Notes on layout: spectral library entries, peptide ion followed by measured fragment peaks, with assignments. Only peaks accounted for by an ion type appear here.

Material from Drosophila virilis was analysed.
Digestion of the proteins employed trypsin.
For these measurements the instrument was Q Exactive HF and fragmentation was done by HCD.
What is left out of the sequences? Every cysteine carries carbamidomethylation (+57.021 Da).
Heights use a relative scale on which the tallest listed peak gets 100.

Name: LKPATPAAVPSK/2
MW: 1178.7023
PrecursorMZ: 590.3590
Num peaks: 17
84.081 11 K-NH3 immonium
86.097 16 L/I immonium
129.103 100 y1-H2O+
147.114 2 y1+
240.134 2 int. PAA
242.186 11 b2+
270.144 12 int. PAT
331.198 14 y3+
339.202 4 int. PAAV
376.718 3 y8-H2O++
460.762 3 y10-H2O++
469.770 15 y10++
509.273 4 int. PATPAA
669.394 21 y7+
770.440 8 y8+
841.484 2 y9+
938.531 30 y10+
How sure: very strong, 99%

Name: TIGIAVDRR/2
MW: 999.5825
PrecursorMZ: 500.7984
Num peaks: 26
74.061 3 a1+
86.097 21 L/I immonium
112.087 7 R-NH3 immonium
143.118 10 int. IG-CO
171.112 3 int. IG
175.119 32 y1+
187.145 100 a2+
215.140 19 b2+
242.149 2 int. GIA
272.161 27 b3+
313.211 11 y2-H2O+
314.195 2 y2-NH3+
331.221 45 y2+
357.250 7 a4+
365.226 2 y6++
385.246 3 b4+
393.733 22 y7++
450.275 8 y8++
491.792 4 precursor-H2O++
598.344 4 y5-H2O+
599.330 12 y5-NH3+
616.357 7 y5+
670.382 3 b7+
768.446 11 y7-H2O+
769.441 24 y7-NH3+
786.458 13 y7+
How sure: very strong, 99%

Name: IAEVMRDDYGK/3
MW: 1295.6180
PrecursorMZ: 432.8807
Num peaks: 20
102.055 13 E immonium
129.103 80 y1-H2O+
130.087 44 y1-NH3+
136.076 32 Y immonium
147.113 48 y1+
157.134 57 a2+
185.128 28 b2+
186.124 21 y2-H2O+
187.108 6 y2-NH3+
204.135 64 y2+
367.198 72 y3+
482.225 6 y4+
492.236 20 y8++
547.753 15 y9-H2O++
556.757 42 y9++
592.273 100 y10++
866.386 5 y7-H2O+
867.366 4 y7-NH3+
884.394 23 y7+
983.460 22 y8+
How sure: very strong, 99%

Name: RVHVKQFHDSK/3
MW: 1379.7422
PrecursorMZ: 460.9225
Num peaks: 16
101.072 9 Q immonium
110.072 32 H immonium
129.103 100 y1-H2O+
130.087 18 y1-NH3+
147.113 32 y1+
197.122 5 b3++
234.146 36 y2+
310.704 5 b5++
374.730 4 b6++
393.236 29 b3+
464.310 19 a4+
492.305 10 b4+
516.797 8 b8++
574.310 16 b9++
633.301 5 y5+
889.461 6 y7+
How sure: very strong, 99%